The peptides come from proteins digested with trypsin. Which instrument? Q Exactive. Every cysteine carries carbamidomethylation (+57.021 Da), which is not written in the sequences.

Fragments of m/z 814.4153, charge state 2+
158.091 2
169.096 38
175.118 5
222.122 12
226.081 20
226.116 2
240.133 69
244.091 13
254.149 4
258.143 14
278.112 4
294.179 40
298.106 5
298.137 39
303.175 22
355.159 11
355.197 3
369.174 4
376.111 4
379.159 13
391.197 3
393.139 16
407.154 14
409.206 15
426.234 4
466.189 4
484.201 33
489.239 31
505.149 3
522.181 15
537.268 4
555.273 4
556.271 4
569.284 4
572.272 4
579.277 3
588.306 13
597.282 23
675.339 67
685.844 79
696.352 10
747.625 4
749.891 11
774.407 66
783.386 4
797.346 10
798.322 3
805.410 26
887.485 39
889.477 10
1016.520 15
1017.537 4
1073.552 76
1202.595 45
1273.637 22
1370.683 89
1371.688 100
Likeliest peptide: EKPAEGEIVSVGEGAR
Match confidence: very high, 99%
Mods: none; Chemical formula: C68H114N20O26; Theoretical neutral mass: 1626.8213 Da; Mass error: -3.2 ppm; Matched intensity: 82%; Bond coverage: 12 of 15; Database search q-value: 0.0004; Measured neutral mass: 1626.816 Da
Fragment ions: y1-NH3 = 158.09, internal-PA = 169.10, y1 = 175.12, internal-GEG-H2O = 226.08, b2-H2O = 240.13, internal-GEG = 244.09, b2 = 258.14, internal-PAE = 298.14, y3 = 303.18, internal-PAEG = 355.16, b3 = 355.20, b4-NH3 = 409.21, b4 = 426.23, internal-PAEGE = 484.20, y5 = 489.24, b5-H2O = 537.27, b5 = 555.27, y6 = 588.31, internal-PAEGEI = 597.28, y7 = 675.34, y14++ = 685.84, y15++ = 749.89, y8 = 774.41, parent-H2O++ = 805.41, y9 = 887.49, y11 = 1073.55, y12 = 1202.60, y13 = 1273.64, y14 = 1370.68, y14 M+1 = 1371.69